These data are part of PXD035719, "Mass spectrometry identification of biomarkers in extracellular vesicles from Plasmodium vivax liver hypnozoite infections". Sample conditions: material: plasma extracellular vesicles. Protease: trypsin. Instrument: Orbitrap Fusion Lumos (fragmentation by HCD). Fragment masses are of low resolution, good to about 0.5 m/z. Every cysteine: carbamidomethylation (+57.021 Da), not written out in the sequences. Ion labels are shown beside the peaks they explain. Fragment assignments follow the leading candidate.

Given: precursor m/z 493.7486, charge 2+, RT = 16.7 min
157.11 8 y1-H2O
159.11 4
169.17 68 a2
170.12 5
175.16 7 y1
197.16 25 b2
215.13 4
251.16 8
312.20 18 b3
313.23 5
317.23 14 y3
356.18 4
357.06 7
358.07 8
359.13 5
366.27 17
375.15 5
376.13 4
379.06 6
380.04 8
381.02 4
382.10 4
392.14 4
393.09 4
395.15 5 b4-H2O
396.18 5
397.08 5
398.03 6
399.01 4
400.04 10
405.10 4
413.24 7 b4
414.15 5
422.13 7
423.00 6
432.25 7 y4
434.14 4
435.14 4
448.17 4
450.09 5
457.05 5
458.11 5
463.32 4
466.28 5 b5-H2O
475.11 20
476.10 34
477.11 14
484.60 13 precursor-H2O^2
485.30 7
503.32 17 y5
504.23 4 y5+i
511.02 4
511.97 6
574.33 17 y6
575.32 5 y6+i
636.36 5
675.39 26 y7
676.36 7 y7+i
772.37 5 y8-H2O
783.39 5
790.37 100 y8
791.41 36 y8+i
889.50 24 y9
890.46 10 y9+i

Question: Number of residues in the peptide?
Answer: Residues: 10.

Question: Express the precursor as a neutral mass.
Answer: Take the m/z, subtract 1.00728, multiply what remains by 2, and you get 985.483 Da.

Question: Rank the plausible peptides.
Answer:
#1 PVDTAADAAR, 99%